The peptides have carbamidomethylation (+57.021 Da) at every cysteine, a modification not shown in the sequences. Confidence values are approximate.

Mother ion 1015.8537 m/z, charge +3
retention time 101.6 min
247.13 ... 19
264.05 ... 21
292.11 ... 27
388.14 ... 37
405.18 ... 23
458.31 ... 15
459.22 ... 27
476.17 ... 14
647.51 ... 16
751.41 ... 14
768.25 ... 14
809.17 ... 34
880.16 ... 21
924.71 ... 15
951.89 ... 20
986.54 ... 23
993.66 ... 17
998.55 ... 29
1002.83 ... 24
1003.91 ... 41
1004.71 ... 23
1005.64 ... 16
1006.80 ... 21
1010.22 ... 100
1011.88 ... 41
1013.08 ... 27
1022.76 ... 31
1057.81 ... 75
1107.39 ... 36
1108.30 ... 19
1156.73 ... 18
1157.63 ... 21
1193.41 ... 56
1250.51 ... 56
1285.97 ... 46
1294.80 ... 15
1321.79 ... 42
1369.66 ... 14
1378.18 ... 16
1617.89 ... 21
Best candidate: QYLAANGDVAAAGLNPLLHYLEYGAVEGR [0.99]
Modified residues: none | Monoisotopic mass: 3044.5356 Da | Precursor mass error: +1.2 ppm | Share of listed intensity explained: 60% | Measured neutral mass: 3044.539 Da | Residues the ladder does not order: Q1-Y2, G7-D8, A12-N15, P16-L18, Y23-R29
Peak labels:
264.05 a2+
292.11 b2+
388.14 b3-NH3+
405.18 b3+
458.31 b4-H2O+
459.22 b4-NH3+
476.17 b4+
647.51 y11++
751.41 y7+
809.17 y14++
880.16 y8+
986.54 y18++
993.66 y9+
1010.22 p-H2O+++
1057.81 y20++
1107.39 y21++
1156.73 y10+
1193.41 y23++
1250.51 y24++
1285.97 y25++
1378.18 y27++

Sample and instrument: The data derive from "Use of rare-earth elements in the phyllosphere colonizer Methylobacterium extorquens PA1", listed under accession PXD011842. Sample from Methylorubrum extorquens PA1. Sample conditions: strain: PA1; material: bacterial cells; setting: in planta (Arabidopsis thaliana phyllosphere). The proteins had been digested by trypsin. Mass spectrometer: Orbitrap Fusion. Fragmentation method: HCD. The fragment scans are low resolution (about ±0.5 m/z).